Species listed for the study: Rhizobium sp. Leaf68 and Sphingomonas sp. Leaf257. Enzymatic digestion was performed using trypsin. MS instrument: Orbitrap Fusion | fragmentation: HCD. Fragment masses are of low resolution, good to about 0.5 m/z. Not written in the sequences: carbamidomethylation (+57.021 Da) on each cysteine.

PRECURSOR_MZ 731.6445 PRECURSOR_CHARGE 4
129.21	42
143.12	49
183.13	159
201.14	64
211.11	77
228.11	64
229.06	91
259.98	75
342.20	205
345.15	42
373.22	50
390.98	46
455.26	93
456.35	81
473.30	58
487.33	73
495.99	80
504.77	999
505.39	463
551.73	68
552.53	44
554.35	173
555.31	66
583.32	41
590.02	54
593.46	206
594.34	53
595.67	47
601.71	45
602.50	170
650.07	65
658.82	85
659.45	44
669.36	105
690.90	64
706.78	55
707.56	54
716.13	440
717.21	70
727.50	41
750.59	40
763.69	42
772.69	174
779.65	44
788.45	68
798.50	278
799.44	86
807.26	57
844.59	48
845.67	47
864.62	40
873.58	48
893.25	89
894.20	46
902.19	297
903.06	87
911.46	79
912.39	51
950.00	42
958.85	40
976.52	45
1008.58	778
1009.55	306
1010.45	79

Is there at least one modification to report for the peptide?
No, none to report.

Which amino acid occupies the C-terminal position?
R (arginine).

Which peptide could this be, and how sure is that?
LDLLKPHGVETINLSDGIPIEDHLER (prob. 0.99)

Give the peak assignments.
201.14 a_2, 211.11 b_2-H2O, 229.06 b_2, 342.20 b_3, 455.26 b_4, 487.33 b_9++, 504.77 y_8++, 554.35 y_4, 555.31 y_4 isotope, 583.32 b_5, 593.46 b_11-H2O++, 602.50 b_11++, 658.82 b_12++, 669.36 y_5, 690.90 y_12++, 716.13 b_13++, 772.69 b_14++, 798.50 y_6, 799.44 y_6 isotope, 873.58 b_16++, 893.25 b_17-H2O++ or y_24-H2O+++, 902.19 b_17++, 1008.58 y_8, 1009.55 y_8 isotope

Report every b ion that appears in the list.
b2, b3, b4, b5, b9, b11, b12, b13, b14, b16 and b17.

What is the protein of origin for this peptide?
Glutathione-independent formaldehyde dehydrogenase (HLV41_18970, A0A7Y7USL1, Sphingomonas sanguinis), residues 231 to 256 (other genes whose proteins hold it: 1).

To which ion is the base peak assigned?
The peak at m/z 504.77 is assigned to y_8++, which represents the last 8 residues (PIEDHLER), charge 2+.

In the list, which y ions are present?
y4, y5, y6, y8 and y12.